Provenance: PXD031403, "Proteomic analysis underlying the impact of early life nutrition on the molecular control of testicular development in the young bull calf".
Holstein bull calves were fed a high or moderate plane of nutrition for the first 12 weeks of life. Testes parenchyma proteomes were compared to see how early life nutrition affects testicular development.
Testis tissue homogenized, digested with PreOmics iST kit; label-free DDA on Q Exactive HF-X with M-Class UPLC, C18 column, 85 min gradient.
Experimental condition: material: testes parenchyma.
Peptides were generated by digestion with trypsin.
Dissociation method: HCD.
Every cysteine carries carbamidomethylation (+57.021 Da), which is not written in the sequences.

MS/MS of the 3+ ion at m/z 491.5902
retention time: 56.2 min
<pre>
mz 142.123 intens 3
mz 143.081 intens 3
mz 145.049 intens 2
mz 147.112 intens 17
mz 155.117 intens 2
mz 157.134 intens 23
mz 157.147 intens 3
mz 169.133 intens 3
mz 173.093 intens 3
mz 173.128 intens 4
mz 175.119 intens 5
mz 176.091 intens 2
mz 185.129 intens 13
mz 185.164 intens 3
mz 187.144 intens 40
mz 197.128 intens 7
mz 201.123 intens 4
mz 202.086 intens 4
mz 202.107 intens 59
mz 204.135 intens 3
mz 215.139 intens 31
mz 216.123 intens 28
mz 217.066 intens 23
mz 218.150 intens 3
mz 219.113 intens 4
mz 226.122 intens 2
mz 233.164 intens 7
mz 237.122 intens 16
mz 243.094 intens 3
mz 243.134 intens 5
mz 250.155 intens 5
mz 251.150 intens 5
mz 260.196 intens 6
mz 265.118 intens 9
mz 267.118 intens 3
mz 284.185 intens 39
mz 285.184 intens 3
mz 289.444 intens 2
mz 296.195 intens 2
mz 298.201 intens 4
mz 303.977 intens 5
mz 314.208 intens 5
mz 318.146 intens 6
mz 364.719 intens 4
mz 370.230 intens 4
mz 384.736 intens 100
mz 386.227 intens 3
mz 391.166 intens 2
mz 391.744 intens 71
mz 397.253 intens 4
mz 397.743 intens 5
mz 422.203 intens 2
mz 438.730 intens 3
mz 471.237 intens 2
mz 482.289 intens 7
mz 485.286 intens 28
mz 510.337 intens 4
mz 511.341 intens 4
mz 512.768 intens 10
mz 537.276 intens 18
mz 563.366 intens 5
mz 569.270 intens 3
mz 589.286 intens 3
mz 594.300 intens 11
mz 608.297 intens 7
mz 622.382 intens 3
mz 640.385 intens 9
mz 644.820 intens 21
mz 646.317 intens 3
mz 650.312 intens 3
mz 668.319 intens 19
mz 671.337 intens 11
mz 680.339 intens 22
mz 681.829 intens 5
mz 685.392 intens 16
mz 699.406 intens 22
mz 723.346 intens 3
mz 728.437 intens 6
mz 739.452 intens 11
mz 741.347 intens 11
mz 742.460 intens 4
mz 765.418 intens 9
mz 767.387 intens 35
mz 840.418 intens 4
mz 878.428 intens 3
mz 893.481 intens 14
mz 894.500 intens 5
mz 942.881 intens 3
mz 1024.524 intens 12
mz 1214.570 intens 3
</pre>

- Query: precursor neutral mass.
  1471.749 Da. Working: subtract the proton mass 1.00728 from the m/z, then multiply by 3.

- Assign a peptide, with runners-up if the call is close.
  IATYMQSDRFLK, probability 99%

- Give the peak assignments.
  y1 (147.112), y2 (260.196), y3^2 (204.135), y4 (563.366), y6 (765.418), y7 (893.481), y8 (1024.524), y8^2 (512.768), y9^2 (594.300), y10^2 (644.820), y11^2 (680.339), b2 (185.129), y7-NH3^2 (438.730), y11-H2O^2 (671.337), a2 (157.134)